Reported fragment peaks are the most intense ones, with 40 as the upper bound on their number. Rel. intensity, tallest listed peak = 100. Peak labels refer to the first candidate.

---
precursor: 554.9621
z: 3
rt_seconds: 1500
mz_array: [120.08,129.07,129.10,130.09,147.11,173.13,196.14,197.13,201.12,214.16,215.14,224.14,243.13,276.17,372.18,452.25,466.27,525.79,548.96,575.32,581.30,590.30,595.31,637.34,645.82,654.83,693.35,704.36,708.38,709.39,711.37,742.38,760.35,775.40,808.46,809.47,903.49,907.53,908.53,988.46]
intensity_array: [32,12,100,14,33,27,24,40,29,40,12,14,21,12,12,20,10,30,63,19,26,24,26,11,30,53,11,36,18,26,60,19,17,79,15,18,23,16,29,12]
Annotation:
  147.11 y1
  575.32 y5
  704.36 y6
  775.40 y7
  903.49 y8
  452.25 y8^2
  525.79 y9^2
  590.30 y10^2
  654.83 y11^2
  711.37 y12^2
  129.10 y1-H2O
  130.09 y1-NH3
  581.30 y10-H2O^2
  645.82 y11-H2O^2
  224.14 b2-H2O
  466.27 b4-H2O
  595.31 b5-H2O
  742.38 b6-H2O
  214.16 a2
  548.96 p-H2O^3
  215.14 int LE-CO
  243.13 int LE
  276.17 int FK
  372.18 int LEE
  120.08 imm F
Putative peptide: QILEEFKAENSNIK - 99%
Calculated monoisotopic mass: 1661.8625 Da
Mass error: +1.2 ppm
Share of listed intensity explained: 73%
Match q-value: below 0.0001
From protein: Gliding-associated putative ABC transporter substrate-binding component GldG (Celly_3201, F0REK3)
Location: 77-90
Observed mass: 1661.864 Da

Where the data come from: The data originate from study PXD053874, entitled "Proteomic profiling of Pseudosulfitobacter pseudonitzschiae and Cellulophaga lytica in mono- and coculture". The study covers Cellulophaga lytica and Pseudosulfitobacter pseudonitzschiae. The sample: material: cells from agar colonies; medium: RMAR agar (1.2% agar). Digestion was done with trypsin. Measured on Orbitrap Exploris 480 (HCD).